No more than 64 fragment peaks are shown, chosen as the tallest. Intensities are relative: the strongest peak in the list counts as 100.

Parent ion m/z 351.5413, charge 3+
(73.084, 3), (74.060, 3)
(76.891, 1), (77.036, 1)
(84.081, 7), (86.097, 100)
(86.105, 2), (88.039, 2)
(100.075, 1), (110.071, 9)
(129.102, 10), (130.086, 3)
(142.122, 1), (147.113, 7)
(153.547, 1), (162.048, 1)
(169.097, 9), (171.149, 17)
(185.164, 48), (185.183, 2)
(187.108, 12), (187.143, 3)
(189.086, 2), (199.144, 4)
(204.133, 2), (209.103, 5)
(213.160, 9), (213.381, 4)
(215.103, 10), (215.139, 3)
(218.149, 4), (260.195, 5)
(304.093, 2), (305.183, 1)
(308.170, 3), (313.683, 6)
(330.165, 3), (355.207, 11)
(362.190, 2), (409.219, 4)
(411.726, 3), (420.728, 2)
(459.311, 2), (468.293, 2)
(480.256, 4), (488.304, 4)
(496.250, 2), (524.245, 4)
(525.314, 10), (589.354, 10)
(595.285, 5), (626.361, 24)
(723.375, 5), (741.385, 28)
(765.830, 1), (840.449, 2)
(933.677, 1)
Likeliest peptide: LVVDTGLHAK
Match probability: 0.70
Alternative assignments: LVVDTGIHAK (0.25)
Marked peaks for the first candidate: immonium L/I = 86.097, a2 = 185.164, y7 = 741.385, y6 = 626.361, VV-28 internal = 171.149, VD-28 internal = 187.108, y3 = 355.207, y1-18 = 129.102, VD internal = 215.103, y5 = 525.314, b2 = 213.160, immonium H = 110.071, y1 = 147.113, immonium K-17 = 84.081, y6(2+) = 313.683, HA internal = 209.103, y7-18 = 723.375, TGLH internal = 409.219, VV internal = 199.144, y2 = 218.149, y1(2+) = 74.060, y8-18(2+) = 411.726, GLH internal = 308.170, y1-17 = 130.086, y8(2+) = 420.728, y4 = 468.293, immonium D = 88.039, y7-18(2+) = 362.190, y8 = 840.449

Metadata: Organism(s): Maribacter sp. MAR_2009_72. The protease used was trypsin. Instrument: Q Exactive HF, HCD.